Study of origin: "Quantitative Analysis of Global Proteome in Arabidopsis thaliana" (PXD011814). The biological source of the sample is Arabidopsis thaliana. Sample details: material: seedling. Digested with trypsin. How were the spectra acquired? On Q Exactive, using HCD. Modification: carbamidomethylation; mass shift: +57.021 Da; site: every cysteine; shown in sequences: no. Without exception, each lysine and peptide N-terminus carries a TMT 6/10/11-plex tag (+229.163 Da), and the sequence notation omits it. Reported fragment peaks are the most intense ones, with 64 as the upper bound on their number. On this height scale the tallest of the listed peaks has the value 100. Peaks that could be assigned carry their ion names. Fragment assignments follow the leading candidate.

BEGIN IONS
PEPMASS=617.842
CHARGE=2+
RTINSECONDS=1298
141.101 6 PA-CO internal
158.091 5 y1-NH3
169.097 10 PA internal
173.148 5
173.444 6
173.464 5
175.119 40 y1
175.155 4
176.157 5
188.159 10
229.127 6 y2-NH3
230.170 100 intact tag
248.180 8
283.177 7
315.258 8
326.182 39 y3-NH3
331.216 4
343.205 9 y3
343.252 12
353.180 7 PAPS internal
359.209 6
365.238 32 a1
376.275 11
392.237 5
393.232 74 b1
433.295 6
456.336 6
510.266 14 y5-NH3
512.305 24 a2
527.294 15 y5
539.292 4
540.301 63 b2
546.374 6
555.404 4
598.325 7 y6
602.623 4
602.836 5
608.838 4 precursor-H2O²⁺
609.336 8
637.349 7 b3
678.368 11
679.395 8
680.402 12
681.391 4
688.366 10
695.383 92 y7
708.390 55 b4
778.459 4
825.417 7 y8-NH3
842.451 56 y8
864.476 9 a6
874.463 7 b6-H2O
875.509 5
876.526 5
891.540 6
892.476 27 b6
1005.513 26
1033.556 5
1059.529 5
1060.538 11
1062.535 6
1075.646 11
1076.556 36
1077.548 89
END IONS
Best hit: YFPAPSPAR - 99%
Molecular formula: C56[13C]4H88N13[15N]O14 | Calculated mass: 1233.6709 Da | Matched intensity: 64% | Cleavages seen: 6 of 8 | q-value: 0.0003 | Measured neutral mass: 1233.669 Da